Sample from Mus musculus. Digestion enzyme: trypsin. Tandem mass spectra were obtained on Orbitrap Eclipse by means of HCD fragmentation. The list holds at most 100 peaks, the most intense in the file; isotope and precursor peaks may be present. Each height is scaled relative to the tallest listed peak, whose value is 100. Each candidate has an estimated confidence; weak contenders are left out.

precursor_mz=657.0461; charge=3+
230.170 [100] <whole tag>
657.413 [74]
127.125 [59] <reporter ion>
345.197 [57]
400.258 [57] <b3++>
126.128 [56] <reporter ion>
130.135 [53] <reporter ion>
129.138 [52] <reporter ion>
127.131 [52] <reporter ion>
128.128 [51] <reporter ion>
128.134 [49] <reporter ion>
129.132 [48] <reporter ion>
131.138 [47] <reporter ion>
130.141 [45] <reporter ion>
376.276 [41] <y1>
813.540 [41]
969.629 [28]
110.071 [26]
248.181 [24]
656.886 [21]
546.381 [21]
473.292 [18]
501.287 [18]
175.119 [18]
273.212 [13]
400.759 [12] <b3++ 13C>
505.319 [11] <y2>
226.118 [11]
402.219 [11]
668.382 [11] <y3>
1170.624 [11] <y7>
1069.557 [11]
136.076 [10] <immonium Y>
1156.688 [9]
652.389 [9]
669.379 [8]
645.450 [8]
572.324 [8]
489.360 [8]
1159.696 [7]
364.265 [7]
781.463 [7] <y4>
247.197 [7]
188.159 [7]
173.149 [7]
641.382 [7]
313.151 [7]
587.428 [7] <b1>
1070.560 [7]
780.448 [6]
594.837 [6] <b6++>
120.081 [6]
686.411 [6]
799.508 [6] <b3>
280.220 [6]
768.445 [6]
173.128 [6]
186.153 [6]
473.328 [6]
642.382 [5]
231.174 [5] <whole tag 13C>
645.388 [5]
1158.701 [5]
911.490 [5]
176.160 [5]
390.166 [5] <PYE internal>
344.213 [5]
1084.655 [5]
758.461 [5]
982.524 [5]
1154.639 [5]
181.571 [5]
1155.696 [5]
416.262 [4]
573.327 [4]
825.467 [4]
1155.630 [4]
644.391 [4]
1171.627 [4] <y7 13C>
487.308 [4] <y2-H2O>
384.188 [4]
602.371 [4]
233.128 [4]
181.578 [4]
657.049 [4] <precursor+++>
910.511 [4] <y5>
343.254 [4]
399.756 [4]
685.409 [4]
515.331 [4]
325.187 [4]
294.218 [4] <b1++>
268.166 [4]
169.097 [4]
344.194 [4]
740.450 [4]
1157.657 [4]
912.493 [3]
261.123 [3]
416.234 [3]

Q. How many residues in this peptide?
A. Peptide length = 10 residues.

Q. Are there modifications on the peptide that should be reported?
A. Yes, it bears a TMT 6/10/11-plex tag on the N-terminus, a TMT 6/10/11-plex tag on K1 and a TMT 6/10/11-plex tag on K10.

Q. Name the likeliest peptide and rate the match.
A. (tmt)-K(tmt)PDPYELYEK(tmt)
Confidence: firm, 99%

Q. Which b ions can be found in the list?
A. b1, b3 and b6.

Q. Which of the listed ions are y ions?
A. y1, y2, y3, y4, y5 and y7.

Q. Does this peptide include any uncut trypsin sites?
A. It has none.